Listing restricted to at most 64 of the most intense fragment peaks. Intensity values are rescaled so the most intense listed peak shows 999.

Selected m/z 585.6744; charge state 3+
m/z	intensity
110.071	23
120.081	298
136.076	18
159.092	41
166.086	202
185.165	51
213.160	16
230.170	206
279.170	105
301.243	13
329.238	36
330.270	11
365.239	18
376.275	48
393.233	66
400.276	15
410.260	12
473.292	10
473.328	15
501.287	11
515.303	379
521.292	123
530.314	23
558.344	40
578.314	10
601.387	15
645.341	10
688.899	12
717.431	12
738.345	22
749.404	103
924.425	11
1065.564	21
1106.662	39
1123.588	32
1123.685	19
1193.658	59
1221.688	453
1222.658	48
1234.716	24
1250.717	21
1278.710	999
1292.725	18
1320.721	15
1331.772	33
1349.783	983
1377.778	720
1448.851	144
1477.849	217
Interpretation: (+229.16)-YQLDK(+229.16)DGVVLF
Confidence: 99%
PTMs: a TMT 6/10/11-plex tag on the N-terminus and a TMT 6/10/11-plex tag on K5
Formula: C77[13C]8H133N15[15N]2O22
Monoisotopic mass: 1754.0020 Da
Precursor mass error: -0.4 ppm
Matched intensity: 77%
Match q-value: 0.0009
Peak assignments: y1 +F (166.086), y2 +L (279.170), y9 (1234.716), b1 +(+229.16)-Y (393.233), b2 +Q (521.292), b4 +LD (749.404), b5 +K(+229.16) (1106.662), b6 +D (1221.688), b7 +G (1278.710), b8 +V (1377.778), a1 (365.239), a7 (1250.717), a8 (1349.783), internal VL-CO (185.165), internal VL (213.160), internal DK(+229.16) (473.292), internal K(+229.16)DG (530.314), internal DK(+229.16)DG (645.341), immonium F (120.081), immonium Y (136.076), intact tag (230.170)

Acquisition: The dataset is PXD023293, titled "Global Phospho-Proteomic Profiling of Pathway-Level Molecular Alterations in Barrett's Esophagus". The material is from Homo sapiens. Recorded for this sample: material: esophageal biopsy; multiplexed: Barrett's esophagus, paired adjacent normal and non-Barrett's control biopsies. Peptides were generated by digestion with trypsin. Spectra from Q Exactive HF-X. Peaks come from MaxQuant's processed lists, in which most multiply charged fragments are given as 1+.